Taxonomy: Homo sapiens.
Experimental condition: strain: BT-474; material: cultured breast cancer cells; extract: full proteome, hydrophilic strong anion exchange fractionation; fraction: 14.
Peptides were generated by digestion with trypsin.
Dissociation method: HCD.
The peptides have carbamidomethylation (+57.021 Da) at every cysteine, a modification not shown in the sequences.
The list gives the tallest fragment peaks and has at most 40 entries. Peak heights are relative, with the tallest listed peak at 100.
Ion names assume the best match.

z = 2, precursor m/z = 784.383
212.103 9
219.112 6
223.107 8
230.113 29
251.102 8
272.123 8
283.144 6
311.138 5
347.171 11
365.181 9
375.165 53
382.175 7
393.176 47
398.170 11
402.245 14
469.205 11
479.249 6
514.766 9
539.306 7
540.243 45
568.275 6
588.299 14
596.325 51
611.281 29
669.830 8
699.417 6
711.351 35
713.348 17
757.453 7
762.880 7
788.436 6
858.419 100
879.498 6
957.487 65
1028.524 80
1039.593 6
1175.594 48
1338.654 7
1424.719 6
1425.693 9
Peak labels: 402.245 = y4, 539.306 = y5, 596.325 = y6, 711.351 = y7, 858.419 = y8, 957.487 = y9, 479.249 = y9++, 1028.524 = y10, 514.766 = y10++, 1175.594 = y11, 588.299 = y11++, 1338.654 = y12, 669.830 = y12++, 1425.693 = y13, 713.348 = y13++, 230.113 = b2, 393.176 = b3, 540.243 = b4, 611.281 = b5, 347.171 = y7-H2O++, 212.103 = b2-H2O, 375.165 = b3-H2O, 365.181 = a3, 219.112 = internal-FA, 223.107 = internal-SY-CO, 251.102 = internal-SY, 283.144 = internal-YF-CO, 311.138 = internal-YF, 382.175 = internal-YFA, 398.170 = internal-SYF, 469.205 = internal-SYFA
Ranking:
  (carb)-VSYFAVFDGHGGIR (confidence 99%)
Formula: C72H102N20O20
Species: Homo sapiens
Precursor neutral mass: 1566.751 Da